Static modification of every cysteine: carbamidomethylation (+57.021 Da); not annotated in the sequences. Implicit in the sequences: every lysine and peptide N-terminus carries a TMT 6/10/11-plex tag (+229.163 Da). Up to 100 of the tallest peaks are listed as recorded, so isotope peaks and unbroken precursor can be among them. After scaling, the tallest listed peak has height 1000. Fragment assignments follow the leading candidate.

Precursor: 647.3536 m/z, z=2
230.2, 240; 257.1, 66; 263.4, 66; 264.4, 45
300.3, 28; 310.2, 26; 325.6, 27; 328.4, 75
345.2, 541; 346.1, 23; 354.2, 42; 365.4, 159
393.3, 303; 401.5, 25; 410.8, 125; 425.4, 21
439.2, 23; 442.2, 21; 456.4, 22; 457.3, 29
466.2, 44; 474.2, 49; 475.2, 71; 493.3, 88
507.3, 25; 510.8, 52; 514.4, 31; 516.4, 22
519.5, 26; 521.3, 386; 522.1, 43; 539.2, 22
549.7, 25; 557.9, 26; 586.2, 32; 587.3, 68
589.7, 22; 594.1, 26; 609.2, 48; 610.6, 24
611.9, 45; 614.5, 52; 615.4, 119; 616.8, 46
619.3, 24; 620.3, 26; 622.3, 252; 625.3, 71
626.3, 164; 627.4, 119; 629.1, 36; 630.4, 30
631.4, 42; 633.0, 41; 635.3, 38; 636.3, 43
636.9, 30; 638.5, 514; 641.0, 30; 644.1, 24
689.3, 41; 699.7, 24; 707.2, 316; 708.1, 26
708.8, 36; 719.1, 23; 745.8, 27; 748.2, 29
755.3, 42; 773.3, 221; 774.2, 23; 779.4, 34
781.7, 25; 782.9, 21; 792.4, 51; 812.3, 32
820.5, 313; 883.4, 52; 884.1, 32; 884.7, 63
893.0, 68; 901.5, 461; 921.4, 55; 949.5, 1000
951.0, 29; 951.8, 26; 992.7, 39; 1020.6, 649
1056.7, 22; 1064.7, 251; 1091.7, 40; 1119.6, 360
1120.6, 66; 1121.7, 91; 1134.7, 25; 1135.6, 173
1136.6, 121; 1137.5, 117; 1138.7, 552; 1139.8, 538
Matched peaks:
- y3 +AVR, 345.2
- y4 +E, 474.2
- y5 +L, 587.3
- y7 +EG, 773.3
- y8 +Q, 901.5
- b1 +Y, 393.3
- b2 +Q, 521.3
- b4 +EG, 707.2
- b5 +L, 820.5
- b6 +E, 949.5
- b7 +A, 1020.6
- b8 +V, 1119.6
- y4-NH3, 457.3
- y6-H2O, 626.3
- b4-H2O, 689.3
- a1, 365.4
- a2, 493.3
- a3, 622.3
- p-H2O++, 638.5
- b2 isotope, 522.1
- b4 isotope, 708.1
- y7 isotope, 774.2
- b8 isotope, 1120.6
Top candidate: YQEGLEAVR (99%)
Modifications: only the fixed ones
Elemental formula: C54[13C]4H93N14[15N]O18
Calculated monoisotopic mass: 1292.6928 Da
Explained intensity: 56%
Source protein: Pre-mRNA-splicing factor SYF2 (PAPYR_4133, A0ABQ8UQC1)
Protein's organism: Paratrimastix pyriformis
Order not shown by the fragments: E3-G4

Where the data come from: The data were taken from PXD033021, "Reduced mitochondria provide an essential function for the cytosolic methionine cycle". Sample species: Paratrimastix pyriformis. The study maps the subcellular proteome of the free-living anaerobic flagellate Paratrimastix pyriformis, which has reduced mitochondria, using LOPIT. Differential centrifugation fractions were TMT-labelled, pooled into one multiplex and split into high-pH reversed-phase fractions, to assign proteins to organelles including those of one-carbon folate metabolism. Sample conditions: material: cells; tmt channels: differential centrifugation subcellular fractions (LOPIT). Proteolytic enzyme: trypsin. The mass spectrometer used was Orbitrap Fusion, with CID as the fragmentation method. The fragment scans are low resolution (about ±0.5 m/z).